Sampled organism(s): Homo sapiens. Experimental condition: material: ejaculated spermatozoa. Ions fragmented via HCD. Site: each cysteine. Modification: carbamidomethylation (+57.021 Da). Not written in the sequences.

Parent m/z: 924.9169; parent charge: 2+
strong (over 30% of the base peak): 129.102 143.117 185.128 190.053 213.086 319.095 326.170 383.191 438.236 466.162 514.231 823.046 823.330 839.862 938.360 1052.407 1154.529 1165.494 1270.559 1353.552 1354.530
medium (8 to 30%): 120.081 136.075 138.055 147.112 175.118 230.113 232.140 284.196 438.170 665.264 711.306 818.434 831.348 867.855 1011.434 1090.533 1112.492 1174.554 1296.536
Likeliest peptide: GIPDLGMINDGTSCGEGR - near certain
Calculated monoisotopic mass: 1847.8142 Da | Precursor mass error: +2.7 ppm | Matched intensity: 54% | Bonds covered: 11 of 17 | From protein: Disintegrin and metalloproteinase domain-containing protein 30 (ADAM30, Q9UKF2) | Observed mass: 1847.819 Da | Residues whose order the peaks leave open: G1-I2, P3-D4, G11-T12, S13-E16
Peak assignments: y(1) at 175.118; y(2) at 232.140; y(6) at 665.264; y(8) at 823.330; y(9) at 938.360; y(10) at 1052.407; y(11) at 1165.494; y(12) at 1296.536; y(13) at 1353.552; y(16) 2+ at 839.862; b(4) at 383.191; y(16)-NH3 2+ at 831.348; a(2) at 143.117; int. PD at 213.086; int. IPD at 326.170; int. PDLGM at 514.231